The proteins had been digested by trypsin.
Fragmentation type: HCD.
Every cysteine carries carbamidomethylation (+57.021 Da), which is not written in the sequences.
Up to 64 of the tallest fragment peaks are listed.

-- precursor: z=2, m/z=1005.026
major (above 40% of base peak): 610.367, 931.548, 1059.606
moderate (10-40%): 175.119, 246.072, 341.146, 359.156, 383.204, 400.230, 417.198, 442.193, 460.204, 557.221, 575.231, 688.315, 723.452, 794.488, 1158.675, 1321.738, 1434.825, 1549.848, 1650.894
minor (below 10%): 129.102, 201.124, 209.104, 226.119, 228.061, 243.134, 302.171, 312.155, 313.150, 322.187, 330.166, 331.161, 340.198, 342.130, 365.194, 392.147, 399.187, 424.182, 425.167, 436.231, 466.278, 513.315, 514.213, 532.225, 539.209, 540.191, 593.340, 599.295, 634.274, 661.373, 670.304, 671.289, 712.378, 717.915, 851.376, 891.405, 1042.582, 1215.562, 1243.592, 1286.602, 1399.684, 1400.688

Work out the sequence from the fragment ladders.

Charge 2+ and m/z 1005.026 put the neutral mass of the precursor at 2008.037 Da.

We read the y series from the C-terminus, starting from water plus a proton (19.018):
y1 175.119: +156.101 = R
y3 400.230: +225.111 = possibly P + Q
y4 513.315: +113.085 = L/I
y5 610.367: +97.052 = P
y6 723.452: +113.085 = L/I
y7 794.488: +71.036 = A
y8 931.548: +137.060 = H
y9 1059.606: +128.058 = Q
y10 1158.675: +99.069 = V
y11 1321.738: +163.063 = Y
y12 1434.825: +113.087 = L/I
y13 1549.848: +115.023 = D
y14 1650.894: +101.046 = T
From the final y ion to the whole peptide (MH+): 358.15 = an unread stretch

b ladder as read from the N-terminus, with a proton (1.007) as the base:
b2 246.072: +245.065 = possibly M + N
b3 359.156: +113.084 = L/I
b4 460.204: +101.048 = T
b5 575.231: +115.027 = D
b6 688.315: +113.084 = L/I
b7 851.376: +163.061 = Y
b? 1215.562: +364.186 = an unread stretch
b? 1286.602: +71.040 = A
b? 1399.684: +113.082 = L/I

These singly charged ions give only part of the sequence: [gap 245.065]LTDLYVQHALPL[gap 225.111]R. I and L are not distinguished.

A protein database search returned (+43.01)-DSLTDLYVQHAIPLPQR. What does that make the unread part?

245.065: (+43.01)-DS, 245.065 by calculation
225.111: PQ, 225.111 by calculation
Its calculated mass is 2008.038 Da, and the precursor gives 2008.037.

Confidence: 99%
Marked peaks: 610.367 y(5); 1059.606 y(9); 931.548 y(8); 1158.675 y(10); 794.488 y(7); 1321.738 y(11); 359.156 b(3); 400.230 y(3); 557.221 b(5)-H2O; 723.452 y(6); 442.193 b(4)-H2O; 341.146 b(3)-H2O; 688.315 b(6); 575.231 b(5); 246.072 b(2); 383.204 y(3)-NH3; 1650.894 y(14); 1549.848 y(13); 460.204 b(4); 1434.825 y(12); 175.119 y(1); 417.198 int(SLTD); 330.166 int(LTD); 1042.582 y(9)-NH3; 851.376 b(7); 331.161 a(3); 593.340 y(5)-NH3; 1286.602 b(11); 436.231 int(VQHA); 466.278 y(8)^2; 1400.688 b(12)+i; 513.315 y(4); 201.124 int(SL); 1215.562 b(10); 1399.684 b(12); 717.915 y(12)^2; 322.187 int(HAI); 312.155 int(LTD-H2O); 670.304 b(6)-H2O; 209.104 int(HA); 302.171 int(SLT); 228.061 b(2)-H2O; 661.373 y(11)^2; 226.119 int(PQ); 365.194 int(VQH)